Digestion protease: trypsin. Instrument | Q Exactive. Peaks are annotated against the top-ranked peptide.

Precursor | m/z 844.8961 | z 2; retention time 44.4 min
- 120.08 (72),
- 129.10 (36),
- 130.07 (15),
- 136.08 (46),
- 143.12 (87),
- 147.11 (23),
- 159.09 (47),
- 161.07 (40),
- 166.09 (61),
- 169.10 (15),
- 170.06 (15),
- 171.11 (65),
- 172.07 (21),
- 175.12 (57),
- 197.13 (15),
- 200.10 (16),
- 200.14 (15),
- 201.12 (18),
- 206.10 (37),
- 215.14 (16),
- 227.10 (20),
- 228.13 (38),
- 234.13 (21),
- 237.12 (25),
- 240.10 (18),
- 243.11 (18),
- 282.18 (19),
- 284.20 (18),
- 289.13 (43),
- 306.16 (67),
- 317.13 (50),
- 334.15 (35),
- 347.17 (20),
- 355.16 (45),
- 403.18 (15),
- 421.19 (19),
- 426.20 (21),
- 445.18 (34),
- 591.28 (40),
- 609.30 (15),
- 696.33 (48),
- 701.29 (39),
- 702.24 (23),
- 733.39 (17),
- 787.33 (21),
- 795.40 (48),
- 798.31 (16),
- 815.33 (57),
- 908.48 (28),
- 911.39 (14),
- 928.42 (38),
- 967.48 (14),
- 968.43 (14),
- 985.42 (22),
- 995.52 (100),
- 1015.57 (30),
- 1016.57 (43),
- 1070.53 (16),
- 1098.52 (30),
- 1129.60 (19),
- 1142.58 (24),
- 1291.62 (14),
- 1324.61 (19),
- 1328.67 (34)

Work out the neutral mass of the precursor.
M = (m/z − 1.00728) × 2 = 1687.778 Da.

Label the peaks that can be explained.
ion	m/z
a(2)	143.12
imm. F	120.08
b(2)	171.11
y(1)	166.09
imm. Y	136.08
internal PEQ	355.16
y(5)	591.28
b(10)	1098.52
y(2)	237.12
internal PEQA	426.20
y(3)-H2O	347.17
b(12)	1324.61
b(3)	284.20
a(10)	1070.53

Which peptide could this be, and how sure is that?
GILNGDYDHLPEQAF
Conf.: 99%
Next best: none in contention